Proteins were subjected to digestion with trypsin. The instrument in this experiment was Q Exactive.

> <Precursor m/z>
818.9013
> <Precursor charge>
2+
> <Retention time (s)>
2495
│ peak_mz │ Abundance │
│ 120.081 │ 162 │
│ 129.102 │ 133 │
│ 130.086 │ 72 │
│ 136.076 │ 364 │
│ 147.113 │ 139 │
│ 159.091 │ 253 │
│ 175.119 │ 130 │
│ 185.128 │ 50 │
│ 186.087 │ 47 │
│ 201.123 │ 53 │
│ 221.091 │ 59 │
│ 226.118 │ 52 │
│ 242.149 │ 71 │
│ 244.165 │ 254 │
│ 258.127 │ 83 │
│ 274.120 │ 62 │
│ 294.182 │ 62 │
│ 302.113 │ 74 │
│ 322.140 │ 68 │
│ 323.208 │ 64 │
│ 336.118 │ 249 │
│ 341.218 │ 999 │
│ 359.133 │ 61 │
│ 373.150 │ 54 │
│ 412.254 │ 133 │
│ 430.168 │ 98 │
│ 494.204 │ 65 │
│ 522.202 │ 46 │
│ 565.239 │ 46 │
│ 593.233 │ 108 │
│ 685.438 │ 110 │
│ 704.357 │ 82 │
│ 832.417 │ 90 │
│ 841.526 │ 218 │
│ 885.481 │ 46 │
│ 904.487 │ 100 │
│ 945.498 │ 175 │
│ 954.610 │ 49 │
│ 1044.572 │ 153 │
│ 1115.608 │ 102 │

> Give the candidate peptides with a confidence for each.
YGDWAVIQEYAPPK
Certainty: 99%
Close rivals: none found

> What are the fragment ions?
| m/z | ion |
|---|---|
| 147.113 | y1 |
| 244.165 | y2 |
| 341.218 | y3 |
| 412.254 | y4 |
| 704.357 | y6 |
| 832.417 | y7 |
| 945.498 | y8 |
| 1044.572 | y9 |
| 1115.608 | y10 |
| 221.091 | b2 |
| 336.118 | b3 |
| 522.202 | b4 |
| 593.233 | b5 |
| 129.102 | y1-H2O |
| 130.086 | y1-NH3 |
| 323.208 | y3-H2O |
| 494.204 | a4 |
| 565.239 | a5 |
| 242.149 | int. IQ |
| 274.120 | int. DW-CO |
| 302.113 | int. DW |
| 359.133 | int. GDW |
| 373.150 | int. DWA |
| 430.168 | int. GDWA |
| 136.076 | immonium Y |
| 159.091 | immonium W |

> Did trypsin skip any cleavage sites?
The peptide contains none.

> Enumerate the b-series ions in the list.
b2, b3, b4 and b5.

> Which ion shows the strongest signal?
Assignment for m/z 341.218: y3, i.e. the last 3 residues (PPK), charge 1+.

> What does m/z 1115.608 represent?
m/z 1115.608 is labelled y10, which refers to the last 10 residues (AVIQEYAPPK), charge 1+.